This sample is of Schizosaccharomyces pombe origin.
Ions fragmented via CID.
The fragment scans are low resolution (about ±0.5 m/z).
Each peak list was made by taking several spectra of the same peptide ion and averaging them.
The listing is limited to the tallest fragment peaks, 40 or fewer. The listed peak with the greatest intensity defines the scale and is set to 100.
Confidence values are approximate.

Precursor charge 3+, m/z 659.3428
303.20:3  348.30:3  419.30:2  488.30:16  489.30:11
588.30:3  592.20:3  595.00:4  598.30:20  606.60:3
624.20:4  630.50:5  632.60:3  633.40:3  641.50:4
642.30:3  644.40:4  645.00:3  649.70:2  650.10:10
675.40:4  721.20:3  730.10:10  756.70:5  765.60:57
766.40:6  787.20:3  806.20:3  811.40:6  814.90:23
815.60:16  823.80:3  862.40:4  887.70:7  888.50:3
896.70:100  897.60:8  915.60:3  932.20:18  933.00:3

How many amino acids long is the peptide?
18 residues.

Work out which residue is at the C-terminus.
Lysine, symbol K.

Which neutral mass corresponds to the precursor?
Multiplying (m/z − 1.00728) by 3 gives a neutral mass of 1975.007 Da.

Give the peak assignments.
896.70 [y16++]; 765.60 [y14++]; 814.90 [y15++]; 598.30 [y16+++]; 932.20 [y17++]; 730.10 [y13++]; 630.50 [y11++]; 595.00 [y10++]; 633.40 [y5]; 348.30 [b3]; 915.60 [b17++]

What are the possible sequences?
IAYVAQAAFTHLGHHPDK - 0.99